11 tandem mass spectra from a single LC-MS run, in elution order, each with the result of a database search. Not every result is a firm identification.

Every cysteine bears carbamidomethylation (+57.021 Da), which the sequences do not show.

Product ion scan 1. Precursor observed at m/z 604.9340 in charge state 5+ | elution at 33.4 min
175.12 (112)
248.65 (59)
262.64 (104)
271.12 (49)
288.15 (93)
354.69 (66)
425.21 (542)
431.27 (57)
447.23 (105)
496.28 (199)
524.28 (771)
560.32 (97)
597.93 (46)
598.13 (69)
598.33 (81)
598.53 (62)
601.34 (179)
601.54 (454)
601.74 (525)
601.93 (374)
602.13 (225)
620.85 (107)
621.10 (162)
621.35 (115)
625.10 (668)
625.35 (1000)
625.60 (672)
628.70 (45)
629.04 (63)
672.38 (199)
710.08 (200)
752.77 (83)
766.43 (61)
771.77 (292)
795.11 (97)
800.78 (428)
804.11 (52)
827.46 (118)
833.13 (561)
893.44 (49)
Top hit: MRHVPSGQIMAVKRIRATVNSQEQKR
Reliability: 90%
Molecular formula: C126H222N46O36S2; Bond coverage: 12 of 25; Protein match: Dual specificity mitogen-activated protein kinase kinase 6 (MAP2K6, P52564); Protein's organism: Homo sapiens
Marked peaks: y1 = 175.12; y3 = 431.27; y4 = 560.32; y16³⁺ = 628.70; y17³⁺ = 672.38; y18³⁺ = 710.08; y19³⁺ = 752.77; y20³⁺ = 771.77; y21³⁺ = 800.78; y22³⁺ = 833.13; b2 = 288.15; b3 = 425.21; b4 = 524.28; b4²⁺ = 262.64; b6²⁺ = 354.69; b8 = 893.44; b8²⁺ = 447.23; b2-NH3 = 271.12; a4 = 496.28; prec-H2O⁵⁺ = 601.34; prec-NH3⁵⁺ = 601.54; prec-NH3⁵⁺ M+1 = 601.74; prec-NH3⁵⁺ M+2 = 601.93; prec-NH3⁵⁺ M+3 = 602.13; y16³⁺ M+1 = 629.04

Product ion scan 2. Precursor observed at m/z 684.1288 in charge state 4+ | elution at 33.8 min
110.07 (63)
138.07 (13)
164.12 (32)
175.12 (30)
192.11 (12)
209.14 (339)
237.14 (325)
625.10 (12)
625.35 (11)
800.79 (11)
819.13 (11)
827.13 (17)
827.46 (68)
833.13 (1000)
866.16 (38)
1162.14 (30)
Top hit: HVPSGQIMAVKRIRATVNSQEQKR
Reliability: 60%
Marked peaks: y1 = 175.12; y21³⁺ = 800.79; y22³⁺ = 833.13; y22⁴⁺ = 625.10; y23³⁺ = 866.16; b2 = 237.14; a2 = 209.14; imm(H) = 110.07; y22⁴⁺ M+1 = 625.35

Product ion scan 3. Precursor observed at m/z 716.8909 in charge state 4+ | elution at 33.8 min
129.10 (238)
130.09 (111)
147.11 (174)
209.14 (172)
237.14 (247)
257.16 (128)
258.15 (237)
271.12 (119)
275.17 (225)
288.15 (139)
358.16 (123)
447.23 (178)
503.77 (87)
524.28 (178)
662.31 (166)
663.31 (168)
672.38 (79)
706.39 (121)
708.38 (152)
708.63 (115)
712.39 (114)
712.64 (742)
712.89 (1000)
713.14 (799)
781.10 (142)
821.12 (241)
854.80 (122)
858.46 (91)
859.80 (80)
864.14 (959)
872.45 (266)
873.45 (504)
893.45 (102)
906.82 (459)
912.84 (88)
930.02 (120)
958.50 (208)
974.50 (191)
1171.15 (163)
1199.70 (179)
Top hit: MRHVPSGQIMAVKRIRATVNSQEQK
Reliability: 90%
Molecular formula: C120H210N42O35S2; Bond coverage: 7 of 24; Protein match: Dual specificity mitogen-activated protein kinase kinase 6 (MAP2K6, P52564); Protein's organism: Homo sapiens
Marked peaks: y1 = 147.11; y2 = 275.17; y16²⁺ = 930.02; y21²⁺ = 1171.15; y21³⁺ = 781.10; y23³⁺ = 859.80; b2 = 288.15; b4 = 524.28; b8 = 893.45; b8²⁺ = 447.23; b9²⁺ = 503.77; b22³⁺ = 821.12; b23³⁺ = 864.14; b24³⁺ = 906.82; y1-H2O = 129.10; y1-NH3 = 130.09; y2-H2O = 257.16; y2-NH3 = 258.15; b2-NH3 = 271.12; prec-H2O⁴⁺ = 712.39; prec-NH3⁴⁺ = 712.64; internal HV-CO = 209.14; internal HV = 237.14; prec-NH3⁴⁺ M+1 = 712.89; prec-NH3⁴⁺ M+2 = 713.14

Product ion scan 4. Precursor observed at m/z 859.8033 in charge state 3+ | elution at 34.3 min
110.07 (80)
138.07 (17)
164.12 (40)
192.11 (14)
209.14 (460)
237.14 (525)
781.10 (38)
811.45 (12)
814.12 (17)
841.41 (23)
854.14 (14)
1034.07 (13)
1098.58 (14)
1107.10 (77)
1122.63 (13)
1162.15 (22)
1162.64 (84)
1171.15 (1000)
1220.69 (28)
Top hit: HVPSGQIMAVKRIRATVNSQEQK
Reliability: 60%
Marked peaks: y20²⁺ = 1122.63; y21²⁺ = 1171.15; y21³⁺ = 781.10; y22²⁺ = 1220.69; y22³⁺ = 814.12; b2 = 237.14; y21-H2O²⁺ = 1162.15; y21-NH3²⁺ = 1162.64; a2 = 209.14; prec-NH3³⁺ = 854.14; imm(H) = 110.07

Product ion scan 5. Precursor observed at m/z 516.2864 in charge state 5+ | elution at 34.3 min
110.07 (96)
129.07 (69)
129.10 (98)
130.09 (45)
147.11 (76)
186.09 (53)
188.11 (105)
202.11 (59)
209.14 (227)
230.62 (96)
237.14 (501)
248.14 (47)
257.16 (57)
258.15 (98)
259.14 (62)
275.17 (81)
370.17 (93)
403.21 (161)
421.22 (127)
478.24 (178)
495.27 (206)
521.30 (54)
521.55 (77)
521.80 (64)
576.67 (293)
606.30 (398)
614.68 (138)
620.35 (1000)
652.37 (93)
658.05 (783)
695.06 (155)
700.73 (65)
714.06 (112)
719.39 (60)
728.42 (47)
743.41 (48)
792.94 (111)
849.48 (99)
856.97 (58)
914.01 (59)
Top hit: HVPSGQIMAVKRIRATVNSQEQK
Reliability: 90%
Molecular formula: C109H189N37O33S; Bond coverage: 8 of 22; Protein match: Dual specificity mitogen-activated protein kinase kinase 6 (MAP2K6, P52564); Protein's organism: Homo sapiens
Marked peaks: y1 = 147.11; y2 = 275.17; y15³⁺ = 576.67; y16³⁺ = 620.35; y17³⁺ = 658.05; y18³⁺ = 700.73; b2 = 237.14; b4 = 421.22; b5 = 478.24; b6 = 606.30; b7 = 719.39; y1-H2O = 129.10; y1-NH3 = 130.09; y2-H2O = 257.16; y2-NH3 = 258.15; b4-H2O = 403.21; b4-H2O²⁺ = 202.11; b5-H2O²⁺ = 230.62; a2 = 209.14; internal GQ = 186.09; internal PSGQ = 370.17; imm(H) = 110.07

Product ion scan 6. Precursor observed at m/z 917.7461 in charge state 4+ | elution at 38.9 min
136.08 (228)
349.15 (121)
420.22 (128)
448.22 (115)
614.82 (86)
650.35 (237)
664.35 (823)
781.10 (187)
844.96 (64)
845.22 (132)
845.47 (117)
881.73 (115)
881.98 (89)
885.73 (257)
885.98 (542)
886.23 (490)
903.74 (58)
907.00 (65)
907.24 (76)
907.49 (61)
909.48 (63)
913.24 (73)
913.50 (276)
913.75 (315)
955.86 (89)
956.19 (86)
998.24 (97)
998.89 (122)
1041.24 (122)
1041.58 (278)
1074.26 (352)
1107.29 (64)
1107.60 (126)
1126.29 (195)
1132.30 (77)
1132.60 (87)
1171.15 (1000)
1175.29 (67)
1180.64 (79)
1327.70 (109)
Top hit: GAYGVVEKMRHVPSGQIMAVKRIRATVNSQEQK
Reliability: 60%
Marked peaks: y21²⁺ = 1171.15; y21³⁺ = 781.10; y27³⁺ = 1041.24; y28³⁺ = 1074.26; y29³⁺ = 1107.29; y30³⁺ = 1126.29; y31³⁺ = 1180.64; y31⁴⁺ = 885.73; b4 = 349.15; b5 = 448.22; b11²⁺ = 614.82; b12 = 1327.70; b12²⁺ = 664.35; a5 = 420.22; prec-H2O⁴⁺ = 913.24; prec-NH3⁴⁺ = 913.50; imm(Y) = 136.08; y31⁴⁺ M+1 = 885.98; y31⁴⁺ M+2 = 886.23; prec-NH3⁴⁺ M+1 = 913.75; y27³⁺ M+1 = 1041.58

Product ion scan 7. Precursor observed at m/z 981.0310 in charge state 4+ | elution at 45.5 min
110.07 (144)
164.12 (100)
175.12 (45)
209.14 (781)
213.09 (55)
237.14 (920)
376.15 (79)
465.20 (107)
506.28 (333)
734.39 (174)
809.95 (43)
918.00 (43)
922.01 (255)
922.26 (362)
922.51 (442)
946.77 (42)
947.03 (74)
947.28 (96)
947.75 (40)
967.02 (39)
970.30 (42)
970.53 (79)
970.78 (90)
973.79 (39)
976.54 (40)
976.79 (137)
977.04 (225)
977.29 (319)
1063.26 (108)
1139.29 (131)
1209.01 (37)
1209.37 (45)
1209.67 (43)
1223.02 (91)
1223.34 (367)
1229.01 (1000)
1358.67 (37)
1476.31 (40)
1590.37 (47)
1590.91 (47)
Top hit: HVPSGQIMAVKRIRATVNSQEQKRLLMDLDISMR
Reliability: 60%
Marked peaks: y1 = 175.12; y4 = 506.28; y6 = 734.39; y13²⁺ = 809.95; y32³⁺ = 1229.01; y32⁴⁺ = 922.01; y33⁴⁺ = 946.77; b2 = 237.14; b28³⁺ = 1063.26; b30³⁺ = 1139.29; a2 = 209.14; prec-H2O⁴⁺ = 976.54; prec-NH3⁴⁺ = 976.79; imm(H) = 110.07; y32⁴⁺ M+1 = 922.26; y32⁴⁺ M+2 = 922.51; y33⁴⁺ M+1 = 947.03; y33⁴⁺ M+2 = 947.28; prec-NH3⁴⁺ M+1 = 977.04; prec-NH3⁴⁺ M+2 = 977.29

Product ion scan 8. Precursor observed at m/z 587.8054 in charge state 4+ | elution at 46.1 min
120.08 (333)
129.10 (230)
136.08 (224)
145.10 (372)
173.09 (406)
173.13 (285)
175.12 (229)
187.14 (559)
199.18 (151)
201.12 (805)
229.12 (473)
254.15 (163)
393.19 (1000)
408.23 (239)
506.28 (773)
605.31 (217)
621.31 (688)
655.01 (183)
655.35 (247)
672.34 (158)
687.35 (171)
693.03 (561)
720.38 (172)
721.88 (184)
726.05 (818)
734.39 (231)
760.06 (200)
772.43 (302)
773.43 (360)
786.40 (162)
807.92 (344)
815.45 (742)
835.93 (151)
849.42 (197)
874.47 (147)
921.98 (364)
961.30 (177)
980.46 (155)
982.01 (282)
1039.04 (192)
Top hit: ATVNSQEQKRLLMDLDISMR
Reliability: 99%
Molecular formula: C97H170N30O33S2; Bond coverage: 11 of 19; Protein match: Dual specificity mitogen-activated protein kinase kinase 6 (MAP2K6, P52564); Protein's organism: Homo sapiens
Marked peaks: y1 = 175.12; y3 = 393.19; y4 = 506.28; y5 = 621.31; y6 = 734.39; y7 = 849.42; y8 = 980.46; y14²⁺ = 874.47; y16²⁺ = 982.01; y16³⁺ = 655.01; y17²⁺ = 1039.04; y17³⁺ = 693.03; y18³⁺ = 726.05; b2 = 173.09; b14²⁺ = 807.92; b16²⁺ = 921.98; b3-H2O = 254.15; a2 = 145.10; internal TV-CO = 173.13; internal TV = 201.12; internal DL = 229.12; y16³⁺ M+1 = 655.35

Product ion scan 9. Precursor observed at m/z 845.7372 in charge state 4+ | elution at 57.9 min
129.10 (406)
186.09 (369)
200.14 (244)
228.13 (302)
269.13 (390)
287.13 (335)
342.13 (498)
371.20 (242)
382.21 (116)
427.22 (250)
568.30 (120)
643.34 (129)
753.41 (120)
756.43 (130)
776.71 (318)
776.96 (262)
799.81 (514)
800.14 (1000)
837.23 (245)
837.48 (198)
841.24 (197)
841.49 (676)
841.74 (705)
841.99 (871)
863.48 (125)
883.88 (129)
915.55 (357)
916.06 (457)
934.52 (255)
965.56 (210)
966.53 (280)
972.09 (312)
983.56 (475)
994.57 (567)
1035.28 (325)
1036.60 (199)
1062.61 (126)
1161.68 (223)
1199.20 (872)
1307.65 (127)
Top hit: QVIDKGQTIPEDILGKIAVSIVKALEHLHSK
Reliability: 90%
Molecular formula: C152H259N41O45; Bond coverage: 9 of 30; Protein match: Dual specificity mitogen-activated protein kinase kinase 6 (MAP2K6, P52564); Protein's organism: Homo sapiens
Marked peaks: y3 = 371.20; y7 = 863.48; y8 = 934.52; y9 = 1062.61; y10 = 1161.68; y17²⁺ = 915.55; y18²⁺ = 972.09; y22²⁺ = 1199.20; y22³⁺ = 799.81; b2 = 228.13; b9 = 983.56; y1-H2O = 129.10; b8-NH3²⁺ = 427.22; b9-NH3 = 966.53; b12-NH3 = 1307.65; a2 = 200.14; prec-H2O⁴⁺ = 841.24; prec-NH3⁴⁺ = 841.49; internal GQ = 186.09; internal GQT-H2O = 269.13; internal GQT = 287.13; internal PED = 342.13; internal PEDIL = 568.30; y22³⁺ M+1 = 800.14; prec-NH3⁴⁺ M+1 = 841.74; prec-NH3⁴⁺ M+2 = 841.99

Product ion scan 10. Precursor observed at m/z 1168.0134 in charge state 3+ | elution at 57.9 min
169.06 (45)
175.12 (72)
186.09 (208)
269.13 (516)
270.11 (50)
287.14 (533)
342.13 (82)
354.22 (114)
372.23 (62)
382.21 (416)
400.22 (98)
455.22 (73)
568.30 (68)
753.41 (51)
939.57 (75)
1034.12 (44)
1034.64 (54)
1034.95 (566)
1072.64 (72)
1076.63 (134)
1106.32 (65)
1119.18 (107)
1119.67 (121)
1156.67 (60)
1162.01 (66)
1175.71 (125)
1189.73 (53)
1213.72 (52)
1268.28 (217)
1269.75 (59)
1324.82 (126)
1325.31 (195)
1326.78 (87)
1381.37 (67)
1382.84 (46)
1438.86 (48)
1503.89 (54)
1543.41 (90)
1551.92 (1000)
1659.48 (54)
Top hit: GQTIPEDILGKIAVSIVKALEHLHSKLSVIHR
Reliability: 90%
Molecular formula: C158H269N45O44; Bond coverage: 15 of 31; Protein match: Dual specificity mitogen-activated protein kinase kinase 6 (MAP2K6, P52564); Protein's organism: Homo sapiens
Marked peaks: y1 = 175.12; y8 = 939.57; y9 = 1076.63; y10 = 1189.73; y11 = 1326.78; y18²⁺ = 1034.12; y20²⁺ = 1119.18; y21²⁺ = 1175.71; y23²⁺ = 1268.28; y24²⁺ = 1324.82; y25²⁺ = 1381.37; y26²⁺ = 1438.86; y28²⁺ = 1551.92; y29³⁺ = 1072.64; y30³⁺ = 1106.32; b2 = 186.09; b3 = 287.14; b4 = 400.22; b23²⁺ = 1213.72; y6-NH3²⁺ = 354.22; y28-NH3²⁺ = 1543.41; b2-NH3 = 169.06; b3-H2O = 269.13; b3-NH3 = 270.11; b4-H2O = 382.21; b11-NH3²⁺ = 568.30; b15-NH3²⁺ = 753.41; a4 = 372.23; prec-H2O³⁺ = 1162.01; internal PED = 342.13; internal IPED = 455.22

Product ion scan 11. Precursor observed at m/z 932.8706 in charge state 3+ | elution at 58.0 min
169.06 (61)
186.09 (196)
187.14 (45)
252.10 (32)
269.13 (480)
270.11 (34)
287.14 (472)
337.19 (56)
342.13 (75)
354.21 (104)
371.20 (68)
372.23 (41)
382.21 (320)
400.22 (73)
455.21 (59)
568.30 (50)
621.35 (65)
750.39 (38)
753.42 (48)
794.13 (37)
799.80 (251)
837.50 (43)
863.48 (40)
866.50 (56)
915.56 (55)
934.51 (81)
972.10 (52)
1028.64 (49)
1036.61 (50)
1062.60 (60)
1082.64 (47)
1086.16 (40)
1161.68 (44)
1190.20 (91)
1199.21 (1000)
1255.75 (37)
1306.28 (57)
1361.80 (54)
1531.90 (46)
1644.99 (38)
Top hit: GQTIPEDILGKIAVSIVKALEHLHSK
Reliability: 99%
Molecular formula: C126H214N34O37; Bond coverage: 17 of 25; Protein match: Dual specificity mitogen-activated protein kinase kinase 6 (MAP2K6, P52564); Protein's organism: Homo sapiens
Marked peaks: y3 = 371.20; y5 = 621.35; y6 = 750.39; y7 = 863.48; y8 = 934.51; y9 = 1062.60; y10 = 1161.68; y12 = 1361.80; y14 = 1531.90; y15 = 1644.99; y17²⁺ = 915.56; y18²⁺ = 972.10; y19²⁺ = 1028.64; y20²⁺ = 1086.16; y22²⁺ = 1199.21; y23²⁺ = 1255.75; y23³⁺ = 837.50; y24²⁺ = 1306.28; b2 = 186.09; b3 = 287.14; b4 = 400.22; y22-H2O²⁺ = 1190.20; b2-NH3 = 169.06; b3-H2O = 269.13; b3-NH3 = 270.11; b4-H2O = 382.21; b11-NH3²⁺ = 568.30; b15-NH3²⁺ = 753.42; a4 = 372.23; internal PED = 342.13; internal IPED = 455.21

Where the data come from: organism=Homo sapiens. The digest was prepared with trypsin. Precursors were fragmented using HCD.